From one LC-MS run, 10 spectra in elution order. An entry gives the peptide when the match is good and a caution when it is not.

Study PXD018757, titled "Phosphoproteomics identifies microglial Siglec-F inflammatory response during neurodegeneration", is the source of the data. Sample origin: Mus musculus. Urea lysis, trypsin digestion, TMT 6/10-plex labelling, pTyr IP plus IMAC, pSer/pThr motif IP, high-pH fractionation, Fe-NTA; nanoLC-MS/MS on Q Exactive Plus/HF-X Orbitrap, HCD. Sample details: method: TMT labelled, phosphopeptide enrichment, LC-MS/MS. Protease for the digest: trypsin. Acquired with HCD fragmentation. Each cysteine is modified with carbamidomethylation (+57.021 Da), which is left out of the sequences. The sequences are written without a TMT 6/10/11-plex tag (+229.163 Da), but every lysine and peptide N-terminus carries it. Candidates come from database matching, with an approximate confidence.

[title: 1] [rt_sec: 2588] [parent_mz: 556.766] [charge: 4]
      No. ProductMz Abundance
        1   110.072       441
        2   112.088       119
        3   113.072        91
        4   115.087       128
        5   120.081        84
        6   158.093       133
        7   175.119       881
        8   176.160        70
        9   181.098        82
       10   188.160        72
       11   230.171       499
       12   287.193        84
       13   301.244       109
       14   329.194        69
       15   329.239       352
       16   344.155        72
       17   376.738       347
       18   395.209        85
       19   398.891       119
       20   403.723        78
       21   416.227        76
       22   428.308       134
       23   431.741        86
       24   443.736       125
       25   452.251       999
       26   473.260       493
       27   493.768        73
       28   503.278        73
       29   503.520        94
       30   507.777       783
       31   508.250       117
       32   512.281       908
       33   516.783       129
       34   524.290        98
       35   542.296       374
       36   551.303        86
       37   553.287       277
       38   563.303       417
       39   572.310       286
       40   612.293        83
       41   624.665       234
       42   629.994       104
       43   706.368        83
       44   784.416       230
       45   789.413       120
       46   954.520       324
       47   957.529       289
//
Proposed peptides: {"GFSGQRT[Phospho]PT[Phospho]PPRHSPGR": "98%"}
Chemical formula: C86[13C]4H145N30[15N]O31P2
Taxon: Mus musculus
Measured neutral mass: 2223.035 Da
Order taken from the database: F2-Q5, T7-T9, P11-R12, P15-G16
Peak labels:
imm. H 110.072
imm. R-17 112.088
imm. F 120.081
y1-17 158.093
y1 175.119
tag ion 230.171
b1 287.193
y3 329.194
y7-17^2 395.209
y7^2 403.723
y4 416.227
b6^2 431.741
y8-17^2 443.736
y8^2 452.251
b7-98^2 473.260
y9-98^2 493.768
b3-18 503.278
y10-98^2 542.296
y5 553.287
b9-98^2 612.293
b5 706.368
y7-17 789.413

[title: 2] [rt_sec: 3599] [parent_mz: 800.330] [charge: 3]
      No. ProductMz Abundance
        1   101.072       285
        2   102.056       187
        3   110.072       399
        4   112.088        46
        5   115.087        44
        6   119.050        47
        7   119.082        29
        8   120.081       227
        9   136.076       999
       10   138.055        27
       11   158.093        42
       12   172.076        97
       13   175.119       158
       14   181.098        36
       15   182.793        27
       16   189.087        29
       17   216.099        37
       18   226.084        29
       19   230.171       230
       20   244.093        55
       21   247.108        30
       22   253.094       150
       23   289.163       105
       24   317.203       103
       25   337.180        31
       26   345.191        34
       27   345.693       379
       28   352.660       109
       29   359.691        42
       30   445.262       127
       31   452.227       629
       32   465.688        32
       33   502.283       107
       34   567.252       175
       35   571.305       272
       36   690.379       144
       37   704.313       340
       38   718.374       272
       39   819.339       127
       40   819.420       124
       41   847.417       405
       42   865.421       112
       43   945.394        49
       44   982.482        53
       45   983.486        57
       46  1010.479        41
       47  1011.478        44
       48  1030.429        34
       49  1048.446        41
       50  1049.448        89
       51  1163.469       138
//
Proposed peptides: {"SQGS[Phospho]FEYQDTQDHDYGGR": "99%"}
Chemical formula: C95[13C]4H141N27[15N]O40P
Taxon: Mus musculus
Measured neutral mass: 2397.968 Da
Order taken from the database: S4-E6, Y7-Q8, T10-Q11
Peak labels:
imm. Q 101.072
imm. E 102.056
imm. H 110.072
imm. R-17 112.088
imm. F 120.081
imm. Y 136.076
y1-17 158.093
y1 175.119
int. QD-28 216.099
tag ion 230.171
int. QD 244.093
int. DH 253.094
y3 289.163
b1 317.203
y6^2 352.660
b2 445.262
y4 452.227
y8-17^2 465.688
b3 502.283
y5 567.252
b4-98 571.305
y6 704.313
b5-98 718.374
y7 819.339
b6-98 847.417
b6 945.394
b7-98 1010.479
b7-98 13C 1011.478
y9-18 1030.429
y9 1048.446
y10 1163.469

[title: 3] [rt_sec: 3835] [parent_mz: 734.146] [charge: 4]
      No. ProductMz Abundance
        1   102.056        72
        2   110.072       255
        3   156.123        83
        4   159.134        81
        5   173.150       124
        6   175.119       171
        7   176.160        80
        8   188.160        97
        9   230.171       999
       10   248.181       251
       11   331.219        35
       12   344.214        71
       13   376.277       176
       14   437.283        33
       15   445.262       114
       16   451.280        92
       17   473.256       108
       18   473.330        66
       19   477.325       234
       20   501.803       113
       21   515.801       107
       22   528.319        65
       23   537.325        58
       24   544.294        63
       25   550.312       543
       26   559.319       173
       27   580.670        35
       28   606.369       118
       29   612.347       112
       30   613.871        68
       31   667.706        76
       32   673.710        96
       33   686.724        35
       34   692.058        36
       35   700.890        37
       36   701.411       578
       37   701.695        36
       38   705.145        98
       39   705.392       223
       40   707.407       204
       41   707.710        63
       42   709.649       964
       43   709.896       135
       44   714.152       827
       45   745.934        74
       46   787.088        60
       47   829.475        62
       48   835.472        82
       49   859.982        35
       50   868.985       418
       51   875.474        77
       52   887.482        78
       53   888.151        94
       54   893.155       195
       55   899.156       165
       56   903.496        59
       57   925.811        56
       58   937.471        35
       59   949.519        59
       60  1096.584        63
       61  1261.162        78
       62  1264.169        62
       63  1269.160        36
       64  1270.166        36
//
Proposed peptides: {"NEAKES[Phospho]PGKEFNTQETK": "99%"}
Chemical formula: C113[13C]16H210N27[15N]4O43P
Taxon: Mus musculus
Measured neutral mass: 2932.555 Da
Order taken from the database: P7-E10, T13-Q14
Peak labels:
imm. E 102.056
tag ion 230.171
b1 344.214
y1 376.277
a2 445.262
b4^2 451.280
b2 473.256
y2 477.325
b5^2 515.801
b3 544.294
b6-98^2 550.312
y3 606.369
prec-98^4 709.649
prec-98^4 13C 709.896
y5 835.472
y11-18^2 859.982
y11^2 868.985
y12-98^2 903.496
y6 949.519
y7 1096.584

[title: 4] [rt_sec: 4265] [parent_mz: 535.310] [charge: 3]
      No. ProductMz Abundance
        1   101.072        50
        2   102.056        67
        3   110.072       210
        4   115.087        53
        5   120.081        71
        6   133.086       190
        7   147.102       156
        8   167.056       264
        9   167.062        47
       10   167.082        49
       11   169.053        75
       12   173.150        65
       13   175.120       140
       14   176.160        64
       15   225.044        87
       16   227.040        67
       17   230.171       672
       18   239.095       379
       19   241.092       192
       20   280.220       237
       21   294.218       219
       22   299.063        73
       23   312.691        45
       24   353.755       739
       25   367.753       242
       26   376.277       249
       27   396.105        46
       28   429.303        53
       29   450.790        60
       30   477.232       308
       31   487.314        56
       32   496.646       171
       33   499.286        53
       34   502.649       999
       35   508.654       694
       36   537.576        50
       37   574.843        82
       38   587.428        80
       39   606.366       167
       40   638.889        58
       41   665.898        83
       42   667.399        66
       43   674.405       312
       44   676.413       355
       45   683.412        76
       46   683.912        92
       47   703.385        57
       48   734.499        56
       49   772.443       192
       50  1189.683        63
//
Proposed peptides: {"KFPS[Phospho]TEK": "95%"}
Chemical formula: C62[13C]12H122N12[15N]3O21P
Taxon: Mus musculus
Measured neutral mass: 1602.908 Da
Order taken from the database: P3-S4, T5-E6
Peak labels:
imm. E 102.056
imm. F 120.081
tag ion 230.171
b1^2 294.218
b2^2 367.753
y1 376.277
b4-98^2 450.790
y2-18 487.314
prec-98^3 502.649
b1 587.428
y3 606.366
b2 734.499
y5-98 772.443

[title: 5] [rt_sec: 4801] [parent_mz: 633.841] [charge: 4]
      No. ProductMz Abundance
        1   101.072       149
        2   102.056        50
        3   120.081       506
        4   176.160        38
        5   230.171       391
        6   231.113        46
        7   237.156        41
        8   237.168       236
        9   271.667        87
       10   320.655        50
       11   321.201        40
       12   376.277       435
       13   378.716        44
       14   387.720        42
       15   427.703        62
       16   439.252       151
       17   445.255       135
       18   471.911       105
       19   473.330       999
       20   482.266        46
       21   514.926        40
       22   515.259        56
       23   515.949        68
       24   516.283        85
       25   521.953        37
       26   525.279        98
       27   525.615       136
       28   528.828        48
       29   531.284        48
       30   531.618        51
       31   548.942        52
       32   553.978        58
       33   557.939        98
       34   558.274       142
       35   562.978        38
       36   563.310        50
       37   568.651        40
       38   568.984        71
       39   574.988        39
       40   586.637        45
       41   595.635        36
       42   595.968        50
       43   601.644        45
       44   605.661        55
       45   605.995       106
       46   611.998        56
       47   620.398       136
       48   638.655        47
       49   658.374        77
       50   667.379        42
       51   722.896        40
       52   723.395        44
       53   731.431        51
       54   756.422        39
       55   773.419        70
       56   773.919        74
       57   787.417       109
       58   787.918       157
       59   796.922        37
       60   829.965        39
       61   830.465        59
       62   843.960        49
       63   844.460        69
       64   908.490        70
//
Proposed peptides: {"SRS[Phospho]VDKSDEELQFPK": "80%", "S[Phospho]RSVDKSDEELQFPK": "15%"}
Taxon: Mus musculus
Measured neutral mass: 2531.335 Da
Peak labels (first sequence):
imm. Q 101.072
imm. E 102.056
imm. F 120.081
tag ion 230.171
b2^2 237.156
y2^2 237.168
b3-98^2 271.667
b3^2 320.655
b4-98^2 321.201
y1 376.277
b5-98^2 378.716
b5^2 427.703
b8^3 471.911
y2 473.330
b9^3 514.926
b9^3 13C 515.259
b10^3 557.939
b10^3 13C 558.274
b11^3 595.635
b11^3 13C 595.968
y3 620.398
b8-98^2 658.374
b9-98^2 722.896
b9-98^2 13C 723.395
y4-17 731.431
b5-98 756.422
b10-98^2 787.417
b10-98^2 13C 787.918
b11-98^2 843.960
b11-98^2 13C 844.460

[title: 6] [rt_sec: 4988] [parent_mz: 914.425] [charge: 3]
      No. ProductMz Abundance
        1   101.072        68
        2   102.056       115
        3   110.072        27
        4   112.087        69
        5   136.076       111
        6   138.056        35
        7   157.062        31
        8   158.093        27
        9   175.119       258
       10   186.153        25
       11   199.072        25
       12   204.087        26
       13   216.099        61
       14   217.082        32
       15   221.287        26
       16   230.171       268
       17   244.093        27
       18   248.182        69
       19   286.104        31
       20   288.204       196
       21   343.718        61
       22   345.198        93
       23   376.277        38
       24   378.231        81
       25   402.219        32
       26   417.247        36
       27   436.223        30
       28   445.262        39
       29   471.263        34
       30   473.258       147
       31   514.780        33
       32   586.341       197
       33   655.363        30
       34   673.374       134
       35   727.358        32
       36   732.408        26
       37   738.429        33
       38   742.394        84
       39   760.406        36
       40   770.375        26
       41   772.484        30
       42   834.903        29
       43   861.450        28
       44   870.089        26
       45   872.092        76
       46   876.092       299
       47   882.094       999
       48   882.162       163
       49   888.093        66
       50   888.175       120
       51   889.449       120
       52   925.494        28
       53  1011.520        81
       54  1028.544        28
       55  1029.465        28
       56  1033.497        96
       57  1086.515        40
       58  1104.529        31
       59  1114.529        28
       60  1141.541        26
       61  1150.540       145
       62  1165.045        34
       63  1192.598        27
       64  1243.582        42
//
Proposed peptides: {"DGALSSESGASSSSYSGES[Phospho]LRELR": "90%"}
Chemical formula: C105[13C]4H179N31[15N]O48P
Taxon: Mus musculus
Measured neutral mass: 2740.253 Da
Order taken from the database: S8-G9, S11-S19, L20-R21
Peak labels:
imm. E 102.056
imm. R-17 112.087
imm. Y 136.076
y1-17 158.093
y1 175.119
int. SGA 216.099
tag ion 230.171
y2 288.204
y5^2 343.718
b1 345.198
y6-98^2 378.231
b2 402.219
y3 417.247
a3 445.262
y8-98^2 471.263
b3 473.258
y9-98^2 514.780
b4 586.341
b5-18 655.363
b5 673.374
a6 732.408
b6-18 742.394
b6 760.406
y14-98^2 770.375
a7 861.450
b7 889.449
y9-98 1028.544
y20-98^2 1029.465
b9 1033.497
b10 1104.529

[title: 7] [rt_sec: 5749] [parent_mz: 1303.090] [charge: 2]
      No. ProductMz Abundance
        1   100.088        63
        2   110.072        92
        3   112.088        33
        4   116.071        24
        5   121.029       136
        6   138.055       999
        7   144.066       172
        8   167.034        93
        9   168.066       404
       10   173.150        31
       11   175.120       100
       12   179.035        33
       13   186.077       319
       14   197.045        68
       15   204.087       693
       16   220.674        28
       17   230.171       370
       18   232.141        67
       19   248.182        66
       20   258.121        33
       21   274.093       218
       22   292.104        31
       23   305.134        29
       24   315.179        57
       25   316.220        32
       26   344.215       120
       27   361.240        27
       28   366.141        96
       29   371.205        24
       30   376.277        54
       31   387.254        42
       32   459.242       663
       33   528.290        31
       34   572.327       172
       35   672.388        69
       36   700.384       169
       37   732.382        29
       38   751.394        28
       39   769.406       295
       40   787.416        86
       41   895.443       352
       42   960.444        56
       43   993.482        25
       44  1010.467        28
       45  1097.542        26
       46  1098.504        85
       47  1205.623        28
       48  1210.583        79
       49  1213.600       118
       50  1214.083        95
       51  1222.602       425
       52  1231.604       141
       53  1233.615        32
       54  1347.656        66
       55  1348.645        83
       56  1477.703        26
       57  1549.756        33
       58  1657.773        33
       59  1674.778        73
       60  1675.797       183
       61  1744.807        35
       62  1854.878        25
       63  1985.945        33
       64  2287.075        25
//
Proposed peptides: {"NDLQSPTEHIS[Phospho]DYGFGGVM[Oxidation]GR": "45%", "NDLQSPTEHISDY[Phospho]GFGGVM[Oxidation]GR": "25%", "NDLQSPT[Phospho]EHISDYGFGGVM[Oxidation]GR": "15%"}
Taxon: Mus musculus
Measured neutral mass: 2604.165 Da
Peak labels (first sequence):
imm. H 110.072
imm. R-17 112.088
y1 175.120
tag ion 230.171
y2 232.141
y3-64 315.179
a1 316.220
b1 344.215
b2 459.242
y6-64 528.290
b3 572.327
a4 672.388
b4 700.384
y8-64 732.382
b5-18 769.406
b5 787.416
y9-64 895.443
y10-64 1010.467
b8-17 1097.542
b9-18 1233.615

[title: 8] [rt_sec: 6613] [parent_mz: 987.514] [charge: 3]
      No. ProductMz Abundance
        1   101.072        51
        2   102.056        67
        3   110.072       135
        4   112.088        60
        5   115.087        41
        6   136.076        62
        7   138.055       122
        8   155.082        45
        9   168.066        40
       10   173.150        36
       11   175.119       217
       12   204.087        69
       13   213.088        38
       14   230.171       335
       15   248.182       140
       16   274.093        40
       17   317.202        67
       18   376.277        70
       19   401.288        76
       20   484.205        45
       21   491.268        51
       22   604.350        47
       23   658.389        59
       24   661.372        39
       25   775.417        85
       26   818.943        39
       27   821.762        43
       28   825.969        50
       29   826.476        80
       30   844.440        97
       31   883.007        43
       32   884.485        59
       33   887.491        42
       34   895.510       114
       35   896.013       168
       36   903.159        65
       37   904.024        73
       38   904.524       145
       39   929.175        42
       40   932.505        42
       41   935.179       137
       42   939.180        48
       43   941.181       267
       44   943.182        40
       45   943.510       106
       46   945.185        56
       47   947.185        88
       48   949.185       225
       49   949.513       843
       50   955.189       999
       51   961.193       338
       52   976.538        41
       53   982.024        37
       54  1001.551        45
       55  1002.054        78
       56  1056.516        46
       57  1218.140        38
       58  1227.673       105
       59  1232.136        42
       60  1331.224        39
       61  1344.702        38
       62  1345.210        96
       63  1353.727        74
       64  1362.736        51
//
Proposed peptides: {"SSSLGNS[Phospho]PDRGPLRPFVPEQELLR": "99%"}
Chemical formula: C123[13C]4H208N36[15N]O42P
Taxon: Mus musculus
Measured neutral mass: 2959.520 Da
Order taken from the database: S7-D9, G11-R14, P15-V17, P18-E19, Q20-E21
Peak labels:
imm. Q 101.072
imm. E 102.056
imm. R-17 112.088
y1 175.119
tag ion 230.171
b1 317.202
y3 401.288
b3 491.268
b4 604.350
y5 658.389
b5 661.372
b6 775.417
y14^2 825.969
y14^2 13C 826.476
b7-98 844.440
y7 884.485
y15-17^2 895.510
y15-17^2 13C 896.013
y15^2 904.024
y15^2 13C 904.524
y17-17^2 1001.551
y17-17^2 13C 1002.054
b9-98 1056.516
y10 1227.673

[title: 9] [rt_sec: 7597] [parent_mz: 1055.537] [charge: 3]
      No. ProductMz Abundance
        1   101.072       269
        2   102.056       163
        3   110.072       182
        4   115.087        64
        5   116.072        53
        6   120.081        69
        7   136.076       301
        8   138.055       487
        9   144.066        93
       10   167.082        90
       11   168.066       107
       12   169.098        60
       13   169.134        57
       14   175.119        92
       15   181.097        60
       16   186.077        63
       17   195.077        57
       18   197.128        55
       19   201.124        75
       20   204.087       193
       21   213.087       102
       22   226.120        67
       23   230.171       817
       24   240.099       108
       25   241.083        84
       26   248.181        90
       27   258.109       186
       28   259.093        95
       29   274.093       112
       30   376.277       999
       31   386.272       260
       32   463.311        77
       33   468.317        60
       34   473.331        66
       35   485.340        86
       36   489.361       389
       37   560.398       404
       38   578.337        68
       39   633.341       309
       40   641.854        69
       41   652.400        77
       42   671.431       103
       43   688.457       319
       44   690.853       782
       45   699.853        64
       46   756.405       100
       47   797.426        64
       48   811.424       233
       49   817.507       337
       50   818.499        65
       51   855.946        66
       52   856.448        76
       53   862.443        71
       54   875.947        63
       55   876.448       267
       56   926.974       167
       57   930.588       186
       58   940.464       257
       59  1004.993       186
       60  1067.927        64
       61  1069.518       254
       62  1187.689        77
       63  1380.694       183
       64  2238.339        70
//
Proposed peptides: {"RVPSPVSS[Phospho]EDDLQEEEQLEQAIK": "45%", "RVPSPVS[Phospho]SEDDLQEEEQLEQAIK": "40%", "RVPS[Phospho]PVSSEDDLQEEEQLEQAIK": "10%"}
Taxon: Mus musculus
Measured neutral mass: 3163.589 Da
Peak labels (first sequence):
imm. Q 101.072
imm. E 102.056
int. VP-28 169.134
int. VP 197.128
tag ion 230.171
int. QE-18 240.099
int. EE-18 241.083
int. QE 258.109
int. EE 259.093
y1 376.277
b1 386.272
b2-17 468.317
b2 485.340
y2 489.361
y3 560.398
b10-98^2 633.341
b4-17 652.400
y4-17 671.431
y4 688.457
b11-98^2 690.853
b13-98^2 811.424
y5 817.507
b14-98^2 875.947
y6 930.588
b15-98^2 940.464
b16-98^2 1004.993
y8 1187.689
b11-98 1380.694

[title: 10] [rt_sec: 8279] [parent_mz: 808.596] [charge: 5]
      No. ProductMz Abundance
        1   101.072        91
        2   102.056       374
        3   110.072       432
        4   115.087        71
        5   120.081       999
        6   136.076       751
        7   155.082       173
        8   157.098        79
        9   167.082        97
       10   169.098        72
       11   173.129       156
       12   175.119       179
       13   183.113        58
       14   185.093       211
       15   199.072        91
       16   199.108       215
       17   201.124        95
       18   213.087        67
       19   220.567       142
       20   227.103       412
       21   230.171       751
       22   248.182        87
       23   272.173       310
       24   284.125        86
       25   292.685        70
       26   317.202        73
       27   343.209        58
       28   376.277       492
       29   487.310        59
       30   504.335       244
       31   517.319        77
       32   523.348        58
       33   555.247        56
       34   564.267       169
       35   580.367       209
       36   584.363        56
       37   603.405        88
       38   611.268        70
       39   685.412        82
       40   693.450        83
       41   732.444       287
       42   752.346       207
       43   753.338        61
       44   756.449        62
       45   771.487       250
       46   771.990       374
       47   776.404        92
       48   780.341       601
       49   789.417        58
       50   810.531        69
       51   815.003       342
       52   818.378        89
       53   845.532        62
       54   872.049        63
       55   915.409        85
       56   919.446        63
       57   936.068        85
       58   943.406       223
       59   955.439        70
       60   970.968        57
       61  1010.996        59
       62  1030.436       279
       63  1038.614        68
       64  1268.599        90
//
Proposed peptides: {"SSCSEYSPS[Phospho]IESDPEGFEISPEKIIEVQK": "50%", "SSCSEYSPSIES[Phospho]DPEGFEISPEKIIEVQK": "30%", "SSCSEYS[Phospho]PSIESDPEGFEISPEKIIEVQK": "10%"}
Taxon: Mus musculus
Measured neutral mass: 4037.944 Da
Peak labels (first sequence):
imm. Q 101.072
imm. E 102.056
imm. F 120.081
imm. Y 136.076
int. SP-28 157.098
int. SP-18 167.082
int. IS-28 173.129
int. IS-18 183.113
int. SP 185.093
int. PE-28 199.108
int. IS 201.124
int. DP 213.087
int. PE 227.103
tag ion 230.171
int. PEG 284.125
b1 317.202
y1 376.277
y2-17 487.310
y2 504.335
b3 564.267
int. PEK 584.363
y3 603.405
y4 732.444
a5 752.346
y9^2 771.487
y9^2 13C 771.990
b5 780.341
int. PEKII 810.531
y10^2 815.003
y5 845.532
a6 915.409
y12^2 936.068
b6 943.406
b7 1030.436